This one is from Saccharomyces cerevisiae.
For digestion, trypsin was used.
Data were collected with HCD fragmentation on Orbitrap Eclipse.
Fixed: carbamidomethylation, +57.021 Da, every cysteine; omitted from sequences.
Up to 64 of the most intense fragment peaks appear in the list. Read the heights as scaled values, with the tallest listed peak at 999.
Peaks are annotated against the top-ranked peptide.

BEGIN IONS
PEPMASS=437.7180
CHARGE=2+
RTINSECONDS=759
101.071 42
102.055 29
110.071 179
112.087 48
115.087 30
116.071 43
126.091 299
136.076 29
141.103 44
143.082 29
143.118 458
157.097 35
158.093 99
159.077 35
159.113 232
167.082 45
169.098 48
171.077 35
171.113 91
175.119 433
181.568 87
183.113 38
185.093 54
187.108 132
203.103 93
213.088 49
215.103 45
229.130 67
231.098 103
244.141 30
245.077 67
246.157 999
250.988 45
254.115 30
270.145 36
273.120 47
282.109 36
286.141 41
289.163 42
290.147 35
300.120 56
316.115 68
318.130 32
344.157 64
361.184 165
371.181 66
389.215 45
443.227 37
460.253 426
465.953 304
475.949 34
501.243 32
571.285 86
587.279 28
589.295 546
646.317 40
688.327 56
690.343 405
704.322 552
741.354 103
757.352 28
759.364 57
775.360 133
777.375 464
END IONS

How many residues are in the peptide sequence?
The peptide is 8 residues long.

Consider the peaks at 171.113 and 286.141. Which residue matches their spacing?
Gap: 115.028 | Match: aspartate (D) | Residue mass: 115.027

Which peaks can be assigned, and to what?
102.055	imm. E
112.087	imm. R-NH3
143.118	a2
158.093	y1-NH3
171.113	b2
175.119	y1
273.120	y2-NH3
286.141	b3
290.147	y2
316.115	internal DEA
389.215	y3
443.227	y4-NH3
460.253	y4
571.285	y5-H2O
589.295	y5
704.322	y6

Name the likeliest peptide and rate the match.
AVDEAVDR 0.95

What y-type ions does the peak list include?
y1, y2, y3, y4, y5 and y6.

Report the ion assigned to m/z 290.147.
m/z 290.147 is y2: the last 2 residues (DR), charge 1+.